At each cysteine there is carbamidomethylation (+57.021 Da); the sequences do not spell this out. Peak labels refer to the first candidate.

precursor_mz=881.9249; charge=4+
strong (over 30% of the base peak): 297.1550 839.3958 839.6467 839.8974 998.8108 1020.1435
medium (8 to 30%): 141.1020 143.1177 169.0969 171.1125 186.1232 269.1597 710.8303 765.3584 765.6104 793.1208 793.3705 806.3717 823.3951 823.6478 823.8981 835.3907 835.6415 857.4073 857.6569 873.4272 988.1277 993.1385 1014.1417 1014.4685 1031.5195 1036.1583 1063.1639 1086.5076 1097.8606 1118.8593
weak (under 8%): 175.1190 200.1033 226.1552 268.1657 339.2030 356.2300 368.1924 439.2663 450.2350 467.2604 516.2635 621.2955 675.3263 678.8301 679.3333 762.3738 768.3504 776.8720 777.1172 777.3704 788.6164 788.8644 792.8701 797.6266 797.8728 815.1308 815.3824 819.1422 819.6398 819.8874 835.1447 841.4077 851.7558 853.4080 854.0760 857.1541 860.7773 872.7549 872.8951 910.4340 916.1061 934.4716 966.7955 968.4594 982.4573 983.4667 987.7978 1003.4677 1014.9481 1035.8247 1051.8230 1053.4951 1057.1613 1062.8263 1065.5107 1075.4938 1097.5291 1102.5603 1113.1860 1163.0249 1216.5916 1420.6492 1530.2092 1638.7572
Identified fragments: 175.1190 is y1 +R, 621.2955 is y6, 806.3717 is y8 +GQ, 934.4716 is y9 +K, 1031.5195 is y10 +P, 516.2635 is y10(2+), 1102.5603 is y11 +A, 368.1924 is y11(3+), 1216.5916 is y12 +N, 1420.6492 is y14 +GM[Oxidation], 710.8303 is y14(2+), 768.3504 is y15(2+) +D, 1003.4677 is y19(2+), 872.7549 is y25(3+), 987.7978 is y28(3+) +SEE, 1020.1435 is y29(3+) +P, 1062.8263 is y30(3+) +Q, 1086.5076 is y31(3+) +A, 815.1308 is y31(4+), 1118.8593 is y32(3+) +P, 839.3958 is y32(4+), 857.1541 is y33(4+) +A, 171.1125 is b2 +VA, 268.1657 is b3 +P, 339.2030 is b4 +A, 467.2604 is b5 +Q, 678.8301 is y14-CH4SO(2+), 873.4272 is y17-NH3(2+), 450.2350 is b5-NH3, 762.3738 is b8-H2O, 143.1177 is a2, 439.2663 is a5, 297.1550 is internal PAQ, 679.3333 is y14-CH4SO(2+) M+1, 815.3824 is y31(4+) M+1, 839.6467 is y32(4+) M+1, 839.8974 is y32(4+) M+2, 857.4073 is y33(4+) M+1, 857.6569 is y33(4+) M+2, 988.1277 is y28(3+) M+1, 1063.1639 is y30(3+) M+1
Interpretation: VAPAQPSEEGPGRKDENKVDGM[Oxidation]NAPKGQTGNSSR (very likely, 90%)
Bond coverage: 17 of 33
From protein: Eukaryotic translation initiation factor 4B (EIF4B, P23588)
Location: 512-545
Observed mass: 3523.670 Da
Order not fixed by the main ion series: S7-E9, G10-D15, E16-V19, G21-M22, G27-Q28, T29-S33

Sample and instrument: Biological source: Homo sapiens. Enzyme: trypsin. Fragmentation: HCD.